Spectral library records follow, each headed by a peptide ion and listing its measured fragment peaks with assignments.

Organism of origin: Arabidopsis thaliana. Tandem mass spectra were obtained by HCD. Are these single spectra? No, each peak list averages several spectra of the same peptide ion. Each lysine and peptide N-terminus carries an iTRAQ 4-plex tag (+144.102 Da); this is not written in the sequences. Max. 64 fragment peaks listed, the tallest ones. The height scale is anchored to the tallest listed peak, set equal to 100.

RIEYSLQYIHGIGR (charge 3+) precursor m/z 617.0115
101.070 ... 12 = immonium Q
101.086 ... 5
110.070 ... 100 = immonium H
136.074 ... 81 = immonium Y
143.116 ... 6
145.107 ... 41 = whole tag
158.090 ... 14 = y1-NH3
159.089 ... 6
163.116 ... 12
166.059 ... 5
172.106 ... 7
175.117 ... 43 = y1
183.147 ... 10
195.085 ... 25 = int. HG
197.099 ... 4
198.104 ... 11
211.141 ... 7
215.111 ... 13 = y2-NH3
217.132 ... 6
228.180 ... 10
232.139 ... 9 = y2
251.147 ... 10 = int. IH
258.183 ... 4
270.153 ... 37 = y5^2
272.169 ... 16 = b3^2
290.159 ... 13
291.212 ... 36
292.174 ... 5
301.194 ... 13
308.167 ... 17 = int. IHG
312.206 ... 4
339.703 ... 12
345.221 ... 8 = y3
353.699 ... 7 = b4^2
367.204 ... 7
370.252 ... 8
383.221 ... 7
385.213 ... 7 = y4-NH3
388.209 ... 20 = b5-H2O^2
388.263 ... 37
397.216 ... 19 = b5^2
402.241 ... 75 = y4
439.758 ... 7
444.588 ... 60
462.272 ... 8
479.272 ... 5
522.271 ... 5 = y5-NH3
539.297 ... 55 = y5
543.332 ... 15 = b3
652.380 ... 17 = y6
667.347 ... 27
678.397 ... 5 = a4
706.391 ... 9 = b4
765.421 ... 8 = a5
775.411 ... 21 = b5-H2O
793.421 ... 19 = b5
815.442 ... 11 = y7
878.507 ... 18 = a6
906.506 ... 16 = b6
1006.577 ... 5 = a7
1034.572 ... 6 = b7
1169.643 ... 6
How sure: 0.99

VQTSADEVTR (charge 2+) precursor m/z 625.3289
101.088 ... 4
136.076 ... 5
143.107 ... 2
144.077 ... 7
145.109 ... 100 = whole tag
158.092 ... 13 = y1-NH3
175.119 ... 42 = y1
188.151 ... 25
201.123 ... 6
212.102 ... 4
216.146 ... 91
216.183 ... 19 = a1
228.134 ... 2
235.143 ... 3
244.178 ... 20 = b1
245.077 ... 11
259.140 ... 15 = y2-NH3
260.134 ... 2
265.119 ... 3
274.104 ... 4 = int. SAD
276.166 ... 6 = y2
287.220 ... 18
291.216 ... 2
293.115 ... 3
312.156 ... 2
315.215 ... 62
344.145 ... 4 = int. DEV
344.242 ... 2 = a2
353.148 ... 2
358.208 ... 4 = y3-NH3
372.236 ... 10 = b2
375.150 ... 5 = int. TSAD
375.235 ... 20 = y3
385.136 ... 3
403.146 ... 4 = int. SADE
430.278 ... 2
450.283 ... 19
455.274 ... 8 = b3-H2O
468.175 ... 3
478.278 ... 12
485.201 ... 4
486.180 ... 6
486.267 ... 7 = y4-H2O
504.277 ... 50 = y4
542.302 ... 3 = b4-H2O
580.321 ... 3
607.321 ... 4
608.326 ... 5
613.340 ... 4 = b5-H2O
619.302 ... 5 = y5
690.343 ... 4 = y6
713.315 ... 2
746.381 ... 12 = b6
777.373 ... 13 = y7
834.393 ... 3
860.404 ... 3 = y8-H2O
875.418 ... 4 = b7
878.419 ... 14 = y8
971.433 ... 4
988.469 ... 8 = y9-H2O
989.454 ... 13 = y9-NH3
1006.482 ... 13 = y9
1087.534 ... 5
1105.546 ... 26
How sure: 0.99

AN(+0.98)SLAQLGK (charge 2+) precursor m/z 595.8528
101.088 ... 7
145.109 ... 96 = whole tag
157.060 ... 3
157.134 ... 2 = int. LA-CO
158.093 ... 8
163.119 ... 4
173.129 ... 8 = int. SL-CO
175.119 ... 19
185.129 ... 3 = int. LA
188.151 ... 40 = a1
200.103 ... 9 = int. AQ
201.124 ... 10 = int. SL
216.146 ... 51 = b1
228.182 ... 8
233.172 ... 3
234.157 ... 28
237.122 ... 2
245.124 ... 4
246.193 ... 4
252.133 ... 2
258.194 ... 4
259.189 ... 13
262.151 ... 49
270.145 ... 3
272.161 ... 3 = int. SLA
289.188 ... 3
291.216 ... 49 = y1
298.139 ... 5 = int. N(+0.98)SL-H2O
313.186 ... 4 = int. LAQ
316.152 ... 3 = int. N(+0.98)SL
329.231 ... 5
331.174 ... 83 = b2
341.183 ... 5
348.237 ... 100 = y2
359.190 ... 2
369.178 ... 4
387.188 ... 4 = int. N(+0.98)SLA
390.209 ... 3 = a3
400.195 ... 10 = b3-H2O
414.247 ... 4
418.206 ... 25 = b3
434.217 ... 12
443.310 ... 2 = y3-H2O
461.321 ... 53 = y3
485.283 ... 5
503.294 ... 6 = a4
513.277 ... 9 = b4-H2O
531.290 ... 12 = b4
543.323 ... 2
571.370 ... 7 = y4-H2O
572.353 ... 22 = y4-NH3
589.380 ... 9 = y4
602.328 ... 16 = b5
619.355 ... 4
625.383 ... 4
646.297 ... 8
647.301 ... 8
660.417 ... 22 = y5
730.385 ... 12 = b6
773.503 ... 7 = y6
860.533 ... 25 = y7
975.561 ... 6 = y8
1046.606 ... 7
How sure: 0.99

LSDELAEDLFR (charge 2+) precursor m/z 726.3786
101.088 ... 6
102.055 ... 3 = immonium E
110.071 ... 9
143.109 ... 3
145.109 ... 100 = whole tag
157.061 ... 2
157.108 ... 3 = y1-H2O
158.092 ... 20 = y1-NH3
166.781 ... 2
175.119 ... 61 = y1
190.097 ... 15
201.088 ... 5 = int. AE
201.124 ... 5
203.066 ... 4 = int. SD
217.083 ... 3 = int. DE-CO
227.067 ... 3 = int. DE-H2O
230.199 ... 14 = a1
233.164 ... 9 = int. LF-CO
245.077 ... 9 = int. DE
246.159 ... 3
255.144 ... 3
258.193 ... 14 = b1
261.158 ... 3 = int. LF
291.217 ... 6
305.160 ... 15 = y2-NH3
314.172 ... 3 = int. ELA
316.113 ... 14 = int. AED
322.187 ... 8 = y2
332.109 ... 9 = int. SDE
340.150 ... 3 = int. DEL-H2O
345.225 ... 6 = b2
358.161 ... 5 = int. DEL
400.230 ... 3
401.227 ... 3
403.069 ... 3
418.244 ... 6 = y3-NH3
427.177 ... 3
429.196 ... 8 = int. DELA
430.239 ... 4
435.271 ... 73 = y3
441.730 ... 3
442.245 ... 3 = b3-H2O
460.251 ... 65 = b3
512.051 ... 3
513.251 ... 3
550.298 ... 15 = y4
561.295 ... 6 = a4
589.295 ... 24 = b4
702.379 ... 13 = b5
750.386 ... 4
751.362 ... 3
753.969 ... 3
770.487 ... 3
773.419 ... 5 = b6
863.465 ... 10 = y7
974.497 ... 6 = y8-H2O
975.525 ... 2
992.500 ... 12 = y8
1107.519 ... 3
1108.542 ... 3
1194.572 ... 13 = y10
1307.655 ... 5
1308.637 ... 4
1391.973 ... 4
How sure: 0.99

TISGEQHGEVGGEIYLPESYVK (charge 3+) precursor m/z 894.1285
100.238 ... 7
110.072 ... 77 = immonium H
111.358 ... 7
134.243 ... 7
136.076 ... 38 = immonium Y
145.109 ... 43 = whole tag
145.563 ... 7
185.080 ... 6
195.088 ... 12 = int. HG
199.108 ... 17 = int. PE-CO
218.162 ... 21 = a1
223.534 ... 7
227.103 ... 32 = int. PE
228.141 ... 7
244.091 ... 12 = int. GGE
246.157 ... 32 = b1
246.198 ... 7
261.940 ... 8
265.292 ... 7
291.215 ... 100 = y1
296.124 ... 9 = int. PES-H2O
306.120 ... 9
314.134 ... 19 = int. PES
341.396 ... 6
359.242 ... 16 = b2
390.284 ... 51 = y2
395.986 ... 7
428.263 ... 12 = b3-H2O
431.815 ... 8
433.743 ... 8 = y6^2
445.807 ... 16
449.233 ... 43 = b7^2
477.743 ... 45 = b8^2
479.107 ... 7
503.292 ... 9 = b4
523.552 ... 7
528.267 ... 24
528.757 ... 13
542.263 ... 80 = b9^2
553.350 ... 19 = y3
577.815 ... 10
591.795 ... 19 = b10^2
620.305 ... 20 = b11^2
632.339 ... 44 = b5
636.400 ... 6
640.379 ... 48 = y4
644.110 ... 7
648.820 ... 16 = b12^2
649.375 ... 12
667.086 ... 7
699.338 ... 17
713.342 ... 42 = b13^2
742.393 ... 9 = b6-H2O
760.395 ... 62 = b6
866.479 ... 42 = y6
996.297 ... 8
1240.987 ... 8
1250.235 ... 9
1620.950 ... 9
1785.700 ... 12
1837.996 ... 10
1903.136 ... 10
How sure: 0.99